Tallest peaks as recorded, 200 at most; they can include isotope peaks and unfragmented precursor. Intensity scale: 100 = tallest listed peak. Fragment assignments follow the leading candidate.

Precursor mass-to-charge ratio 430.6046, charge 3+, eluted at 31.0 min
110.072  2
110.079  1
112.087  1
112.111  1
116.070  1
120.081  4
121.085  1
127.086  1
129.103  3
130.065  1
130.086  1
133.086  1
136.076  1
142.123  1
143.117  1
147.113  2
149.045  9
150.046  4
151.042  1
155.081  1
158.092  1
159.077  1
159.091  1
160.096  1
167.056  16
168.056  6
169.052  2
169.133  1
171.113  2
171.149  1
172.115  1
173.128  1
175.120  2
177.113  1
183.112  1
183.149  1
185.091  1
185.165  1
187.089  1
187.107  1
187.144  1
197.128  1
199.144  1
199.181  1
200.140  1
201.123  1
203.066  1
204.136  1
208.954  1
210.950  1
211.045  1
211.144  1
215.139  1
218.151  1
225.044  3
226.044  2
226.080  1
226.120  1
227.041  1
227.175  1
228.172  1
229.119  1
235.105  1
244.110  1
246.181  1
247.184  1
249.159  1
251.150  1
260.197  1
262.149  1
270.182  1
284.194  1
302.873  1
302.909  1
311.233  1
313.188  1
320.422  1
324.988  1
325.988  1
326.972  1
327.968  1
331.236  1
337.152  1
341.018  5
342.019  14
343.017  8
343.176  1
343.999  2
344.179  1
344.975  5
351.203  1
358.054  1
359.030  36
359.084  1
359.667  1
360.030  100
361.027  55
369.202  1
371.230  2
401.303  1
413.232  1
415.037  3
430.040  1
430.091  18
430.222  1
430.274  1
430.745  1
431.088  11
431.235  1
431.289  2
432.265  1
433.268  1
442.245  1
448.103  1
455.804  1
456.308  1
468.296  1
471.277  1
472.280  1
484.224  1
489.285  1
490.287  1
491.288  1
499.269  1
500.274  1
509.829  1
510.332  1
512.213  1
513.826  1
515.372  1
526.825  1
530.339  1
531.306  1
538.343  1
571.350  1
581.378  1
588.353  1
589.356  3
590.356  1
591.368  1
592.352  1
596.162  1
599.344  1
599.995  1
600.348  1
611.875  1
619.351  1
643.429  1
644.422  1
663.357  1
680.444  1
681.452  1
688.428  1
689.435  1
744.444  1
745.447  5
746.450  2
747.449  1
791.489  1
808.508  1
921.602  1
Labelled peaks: 147.113 is y1 +K | 218.151 is y2 +A | 331.236 is y3 +L | 468.296 is y4 +H | 581.378 is y5 +I | 680.444 is y6 +V | 808.508 is y7 +Q | 921.602 is y8 +I | 509.829 is y9++ +P | 538.343 is y10++ +G | 215.139 is b2 +LT | 129.103 is y1-H2O | 130.086 is y1-NH3 | 200.140 is y2-H2O | 201.123 is y2-NH3 | 791.489 is y7-NH3 | 197.128 is b2-H2O | 351.203 is b4-H2O | 592.352 is b6-H2O | 471.277 is b9-H2O++ | 187.144 is a2 | 110.072 is immonium H | 510.332 is y9++ 13C | 681.452 is y6 13C
Peptide: LTGPIQVIHLAK (60%)
Neutral mass: 1288.792 Da
Probable co-eluting peptide: IGVVGWVK [z=2] - 171.113 is b2 | 246.181 is y2 | 270.182 is b3 | 489.285 is y4 | 588.353 is y5 | 744.444 is y7

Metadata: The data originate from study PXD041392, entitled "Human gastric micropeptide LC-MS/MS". The sample analysed here came from Homo sapiens. Digest: trypsin. Precursors were fragmented using HCD; instrument: Orbitrap Fusion Lumos.